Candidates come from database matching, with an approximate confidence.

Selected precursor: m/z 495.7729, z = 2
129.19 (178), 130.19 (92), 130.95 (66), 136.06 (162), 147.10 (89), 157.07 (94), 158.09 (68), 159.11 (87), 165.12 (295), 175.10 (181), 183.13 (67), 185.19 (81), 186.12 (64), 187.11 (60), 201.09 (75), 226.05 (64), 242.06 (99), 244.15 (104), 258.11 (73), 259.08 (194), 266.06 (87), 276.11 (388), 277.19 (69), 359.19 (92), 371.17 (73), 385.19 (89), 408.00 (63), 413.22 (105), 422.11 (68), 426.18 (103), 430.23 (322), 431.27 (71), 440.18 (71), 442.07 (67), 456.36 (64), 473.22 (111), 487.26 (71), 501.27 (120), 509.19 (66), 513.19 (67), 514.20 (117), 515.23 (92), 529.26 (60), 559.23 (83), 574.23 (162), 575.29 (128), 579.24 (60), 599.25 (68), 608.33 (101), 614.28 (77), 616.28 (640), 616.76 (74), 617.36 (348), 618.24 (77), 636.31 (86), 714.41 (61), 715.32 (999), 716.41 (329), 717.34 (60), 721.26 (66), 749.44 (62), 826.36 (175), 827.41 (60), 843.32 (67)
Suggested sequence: FQVGEAIAR
Conf.: 99%
Error: +1.8 ppm | Explained intensity: 47% | Backbone bonds with an ion: 6 of 8 | Residues the ladder does not order: F1-Q2, I7-A8
Identified fragments:
129.19 178 unknown
130.19 92 unknown
130.95 66 unknown
136.06 162 unknown
147.10 89 unknown
157.07 94 y1-H2O
158.09 68 unknown
159.11 87 unknown
165.12 295 unknown
175.10 181 y1
183.13 67 unknown
185.19 81 unknown
186.12 64 unknown
187.11 60 unknown
201.09 75 unknown
226.05 64 unknown
242.06 99 unknown
244.15 104 unknown
258.11 73 b2-H2O
259.08 194 b2-NH3
266.06 87 unknown
276.11 388 b2
277.19 69 unknown
359.19 92 y3
371.17 73 unknown
385.19 89 unknown
408.00 63 unknown
413.22 105 y4-NH3 or y8-H2O++
422.11 68 unknown
426.18 103 unknown
430.23 322 y4
431.27 71 y4 iso1
440.18 71 unknown
442.07 67 unknown
456.36 64 unknown
473.22 111 unknown
487.26 71 unknown
501.27 120 unknown
509.19 66 unknown
513.19 67 unknown
514.20 117 unknown
515.23 92 unknown
529.26 60 unknown
559.23 83 y5
574.23 162 unknown
575.29 128 unknown
579.24 60 unknown
599.25 68 y6-NH3
608.33 101 unknown
614.28 77 b6-H2O
616.28 640 y6
616.76 74 unknown
617.36 348 unknown
618.24 77 unknown
636.31 86 unknown
714.41 61 unknown
715.32 999 y7
716.41 329 y7 iso1
717.34 60 unknown
721.26 66 unknown
749.44 62 unknown
826.36 175 y8-NH3
827.41 60 y8-NH3 iso1
843.32 67 unknown

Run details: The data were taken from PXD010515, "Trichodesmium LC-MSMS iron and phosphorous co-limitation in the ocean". The analysed material came from Trichodesmium erythraeum IMS101. The sample: strain: IMS101. Enzymatic digestion was performed using trypsin. The spectra were recorded on Orbitrap Fusion. The fragment scans are low resolution (about ±0.5 m/z).